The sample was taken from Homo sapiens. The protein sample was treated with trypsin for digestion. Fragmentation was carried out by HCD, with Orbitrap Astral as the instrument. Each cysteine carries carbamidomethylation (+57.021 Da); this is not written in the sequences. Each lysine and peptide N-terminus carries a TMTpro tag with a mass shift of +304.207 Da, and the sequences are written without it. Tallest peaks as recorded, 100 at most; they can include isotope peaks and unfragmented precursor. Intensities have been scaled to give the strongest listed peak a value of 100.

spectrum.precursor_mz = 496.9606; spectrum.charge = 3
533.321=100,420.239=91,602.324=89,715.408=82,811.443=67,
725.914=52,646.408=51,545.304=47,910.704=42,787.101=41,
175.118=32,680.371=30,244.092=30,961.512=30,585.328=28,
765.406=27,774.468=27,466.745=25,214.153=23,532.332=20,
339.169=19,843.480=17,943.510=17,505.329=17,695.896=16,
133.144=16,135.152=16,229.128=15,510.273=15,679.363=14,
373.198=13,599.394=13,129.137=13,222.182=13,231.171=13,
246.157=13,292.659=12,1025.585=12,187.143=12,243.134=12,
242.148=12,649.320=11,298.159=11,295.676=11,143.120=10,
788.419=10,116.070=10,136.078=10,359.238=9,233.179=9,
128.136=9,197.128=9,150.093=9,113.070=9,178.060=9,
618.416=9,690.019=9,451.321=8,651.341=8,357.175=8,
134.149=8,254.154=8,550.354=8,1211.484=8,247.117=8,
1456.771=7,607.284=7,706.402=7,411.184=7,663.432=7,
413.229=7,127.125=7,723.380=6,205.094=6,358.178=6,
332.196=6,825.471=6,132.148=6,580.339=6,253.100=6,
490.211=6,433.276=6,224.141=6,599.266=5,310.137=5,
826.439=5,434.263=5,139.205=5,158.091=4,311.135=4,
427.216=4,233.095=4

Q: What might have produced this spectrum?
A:
* DLLQLGGELAR (0.99)

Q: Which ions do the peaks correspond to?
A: 533.321 = b2+ | 420.239 = b1+ | 602.324 = y6+ | 715.408 = y7+ | 646.408 = b3+ | 545.304 = y5+ | 175.118 = y1+ | 244.092 = int. GGE | 774.468 = b4+ | 214.153 = int. LQ-CO | 843.480 = y8+ | 505.329 = a2+ | 133.144 = reporter | 135.152 = reporter | 229.128 = y2-NH3+ | 129.137 = reporter | 246.157 = y2+ | 292.659 = y6-H2O++ | 243.134 = int. EL | 242.148 = int. LQ | 359.238 = y3+ | 128.136 = reporter | 618.416 = a3+ | 357.175 = int. LGGE | 134.149 = reporter | 413.229 = y8-H2O++ | 127.125 = reporter | 132.148 = reporter | 826.439 = y8-NH3+ | 158.091 = y1-NH3+

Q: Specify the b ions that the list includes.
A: b1, b2, b3 and b4.

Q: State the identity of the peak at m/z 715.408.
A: m/z 715.408 is due to y7+, that is, the last 7 residues (LGGELAR), charge 1+.